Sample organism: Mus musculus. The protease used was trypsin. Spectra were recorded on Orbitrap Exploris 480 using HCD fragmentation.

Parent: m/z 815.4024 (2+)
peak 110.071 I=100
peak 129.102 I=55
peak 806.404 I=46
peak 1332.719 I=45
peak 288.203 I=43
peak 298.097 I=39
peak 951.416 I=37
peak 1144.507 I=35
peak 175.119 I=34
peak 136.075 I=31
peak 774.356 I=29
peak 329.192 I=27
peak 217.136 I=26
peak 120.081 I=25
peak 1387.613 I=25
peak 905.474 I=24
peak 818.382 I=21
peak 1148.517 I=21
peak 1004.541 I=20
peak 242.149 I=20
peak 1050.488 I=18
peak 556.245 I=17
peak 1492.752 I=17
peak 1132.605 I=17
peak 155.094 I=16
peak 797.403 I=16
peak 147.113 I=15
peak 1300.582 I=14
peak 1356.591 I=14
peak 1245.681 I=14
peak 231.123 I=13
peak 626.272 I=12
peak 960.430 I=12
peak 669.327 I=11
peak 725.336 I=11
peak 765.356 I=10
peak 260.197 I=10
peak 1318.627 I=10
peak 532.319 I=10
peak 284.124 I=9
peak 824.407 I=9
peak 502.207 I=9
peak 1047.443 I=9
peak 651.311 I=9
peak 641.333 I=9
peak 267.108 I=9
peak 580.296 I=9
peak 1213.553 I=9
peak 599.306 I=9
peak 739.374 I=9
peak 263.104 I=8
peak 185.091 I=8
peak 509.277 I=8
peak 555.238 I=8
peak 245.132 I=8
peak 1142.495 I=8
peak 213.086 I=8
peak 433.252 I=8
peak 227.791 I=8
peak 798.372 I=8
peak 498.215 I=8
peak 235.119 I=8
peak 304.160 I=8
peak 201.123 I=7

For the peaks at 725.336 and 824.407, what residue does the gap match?
gap=99.071; residue=valine (V); residue mass=99.068

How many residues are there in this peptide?
The peptide is 13 residues long.

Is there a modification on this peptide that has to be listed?
Modified: yes (carbamidomethylation on C2).

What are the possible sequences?
HC[Carbamidomethyl]SLQVVPEEIYR, 0.99

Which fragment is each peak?
y(1) 175.119; y(6) 806.404; y(7) 905.474; y(8) 1004.541; y(9) 1132.605; y(10) 1245.681; y(11) 1332.719; y(12) 1492.752; b(2) 298.097; b(4) 498.215; b(5) 626.272; b(6) 725.336; b(7) 824.407; immonium H 110.071; immonium Y 136.075
Apparently also in the isolation window: MISSYVGENAEFER (2+), giving b(2) 245.132; y(2) 304.160; y(5) 651.311; y(6) 765.356; y(8) 951.416; y(9) 1050.488; y(10) 1213.553; y(11) 1300.582; y(12) 1387.613